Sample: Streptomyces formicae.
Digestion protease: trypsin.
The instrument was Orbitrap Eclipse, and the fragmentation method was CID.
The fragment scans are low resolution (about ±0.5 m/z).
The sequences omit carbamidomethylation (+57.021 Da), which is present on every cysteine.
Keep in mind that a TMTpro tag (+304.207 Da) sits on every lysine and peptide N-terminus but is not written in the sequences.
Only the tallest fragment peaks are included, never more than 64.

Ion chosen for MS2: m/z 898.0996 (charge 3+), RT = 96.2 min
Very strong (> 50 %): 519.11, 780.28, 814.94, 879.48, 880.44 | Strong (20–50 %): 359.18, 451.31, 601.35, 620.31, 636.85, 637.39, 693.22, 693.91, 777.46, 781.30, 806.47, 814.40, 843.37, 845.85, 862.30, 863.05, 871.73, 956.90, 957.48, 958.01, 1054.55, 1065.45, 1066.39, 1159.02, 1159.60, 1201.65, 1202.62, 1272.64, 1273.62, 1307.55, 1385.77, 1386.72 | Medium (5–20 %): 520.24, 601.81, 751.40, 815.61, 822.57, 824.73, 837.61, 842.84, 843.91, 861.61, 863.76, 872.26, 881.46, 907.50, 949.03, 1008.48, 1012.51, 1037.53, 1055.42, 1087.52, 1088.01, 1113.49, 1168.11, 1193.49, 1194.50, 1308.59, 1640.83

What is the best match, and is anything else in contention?
ALEGFTMFALNQGEVCTCPSR [very high]

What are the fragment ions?
y3+ = 359.18; y4+ = 519.11; y4+ iso1 = 520.24; y5+ = 620.31; y6+ = 780.28; y6+ iso1 = 781.30; b12++ = 814.40; b5+ = 822.57; b13++ = 843.37; y7+ = 879.48; b14++ = 907.50; b15++ = 957.48; y8+ = 1008.48; b7+ = 1054.55; b7+ iso1 = 1055.42; y9+ = 1065.45; b17++ = 1087.52; y20++ = 1159.02; y10+ = 1193.49; y10+ iso1 = 1194.50; b8+ = 1201.65; b8+ iso1 = 1202.62; b9+ = 1272.64; y11+ = 1307.55; y11+ iso1 = 1308.59; b10+ = 1385.77